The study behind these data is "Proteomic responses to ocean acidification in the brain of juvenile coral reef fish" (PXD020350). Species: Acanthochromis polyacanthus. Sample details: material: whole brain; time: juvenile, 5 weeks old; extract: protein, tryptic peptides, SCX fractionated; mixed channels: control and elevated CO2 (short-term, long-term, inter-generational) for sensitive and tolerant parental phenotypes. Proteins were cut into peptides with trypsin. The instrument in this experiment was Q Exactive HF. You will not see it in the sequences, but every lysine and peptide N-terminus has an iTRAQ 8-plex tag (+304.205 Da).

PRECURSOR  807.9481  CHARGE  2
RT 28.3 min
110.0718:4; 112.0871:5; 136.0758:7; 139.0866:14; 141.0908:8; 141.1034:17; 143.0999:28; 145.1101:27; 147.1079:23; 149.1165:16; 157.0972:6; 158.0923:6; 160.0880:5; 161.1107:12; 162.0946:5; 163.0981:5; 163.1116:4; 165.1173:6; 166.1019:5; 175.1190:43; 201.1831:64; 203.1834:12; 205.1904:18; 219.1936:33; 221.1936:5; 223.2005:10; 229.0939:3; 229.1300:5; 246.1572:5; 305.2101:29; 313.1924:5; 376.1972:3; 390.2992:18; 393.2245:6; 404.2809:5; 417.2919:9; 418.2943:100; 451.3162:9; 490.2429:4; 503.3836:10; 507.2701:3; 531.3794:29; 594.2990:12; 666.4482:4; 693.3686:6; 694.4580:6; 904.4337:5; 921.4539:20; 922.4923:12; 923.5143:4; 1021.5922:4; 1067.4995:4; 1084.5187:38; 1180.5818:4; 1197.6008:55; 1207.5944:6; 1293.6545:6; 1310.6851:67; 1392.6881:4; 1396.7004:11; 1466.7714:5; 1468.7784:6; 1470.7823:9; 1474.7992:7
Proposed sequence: LLYNNVSNFAR, near certain, 99%
Modifications: only the fixed ones | Formula: C66[13C]7H115N20[15N]O20 | Mass error: -1.0 ppm | Matched intensity: 46% | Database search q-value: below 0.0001 | Stretches of unproven order: none
Identified fragments: 112.09 R-17 immonium, 136.08 Y immonium, 158.09 y1-17, 175.12 y1, 229.09 int(NN), 229.13 y2-17, 246.16 y2, 305.21 intact tag, 376.20 y3-17, 390.30 a1, 393.22 y3, 418.29 b1, 490.24 y4-17, 503.38 a2, 507.27 y4, 531.38 b2, 594.30 y5, 666.45 a3, 693.37 y6, 904.43 y8-17, 921.45 y8, 1021.59 b6, 1067.50 y9-17, 1084.52 y9, 1180.58 y10-17, 1197.60 y10